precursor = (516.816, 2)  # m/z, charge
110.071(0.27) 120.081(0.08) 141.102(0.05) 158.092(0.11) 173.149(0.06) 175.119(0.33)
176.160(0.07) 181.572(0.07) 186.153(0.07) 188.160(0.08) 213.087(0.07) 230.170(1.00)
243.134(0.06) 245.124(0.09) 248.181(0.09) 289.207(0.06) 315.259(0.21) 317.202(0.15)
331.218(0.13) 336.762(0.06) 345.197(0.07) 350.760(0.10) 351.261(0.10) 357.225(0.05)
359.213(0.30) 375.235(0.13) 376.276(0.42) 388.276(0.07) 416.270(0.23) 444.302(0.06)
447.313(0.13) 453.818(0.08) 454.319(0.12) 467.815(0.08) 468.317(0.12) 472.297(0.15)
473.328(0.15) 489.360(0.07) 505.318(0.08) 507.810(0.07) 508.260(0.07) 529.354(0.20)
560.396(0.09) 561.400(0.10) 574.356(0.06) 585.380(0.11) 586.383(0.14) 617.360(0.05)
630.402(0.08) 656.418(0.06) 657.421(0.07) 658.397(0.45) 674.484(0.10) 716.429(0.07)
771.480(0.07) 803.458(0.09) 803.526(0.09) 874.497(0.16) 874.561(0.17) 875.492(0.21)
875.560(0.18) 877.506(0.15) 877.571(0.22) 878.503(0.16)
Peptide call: [+229.1629]-SVIEISR
Estimated probability: 0.90
Could also be: [+229.1629]-SVIELSR, probability 0.05
Mass alone cannot separate the I and L versions.
Formula: C42[13C]4H82N11[15N]O14
Calculated mass: 1031.6178 Da
Share of listed intensity explained: 36%
Cleavages seen: 6 of 6
Neutral mass: 1031.617 Da
Order not shown by the fragments: none
Fragment matches (top candidate): {"158.092": "y1-NH3", "175.119": "y1", "230.170": "tag ion", "245.124": "y2-NH3", "289.207": "a1", "317.202": "b1", "357.225": "y3-H2O", "375.235": "y3", "388.276": "a2", "416.270": "b2", "507.810": "precursor-H2O++", "529.354": "b3", "617.360": "y5", "630.402": "a4", "658.397": "b4", "716.429": "y6", "771.480": "b5"}

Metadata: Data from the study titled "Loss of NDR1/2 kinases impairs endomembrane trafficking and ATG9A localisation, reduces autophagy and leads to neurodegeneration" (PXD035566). The sample was prepared from Mus musculus. Sample conditions: strain: C57BL/6J background; material: hippocampus; time: postnatal day 20; extract: total proteome (phospho-enrichment flow-through), high-pH reversed-phase fraction; tmt mix: 5 control and 5 Ndr1/2 double knockout hippocampi; fraction: high-pH fraction 4. Proteolysis: trypsin. Acquired on Orbitrap Eclipse with HCD.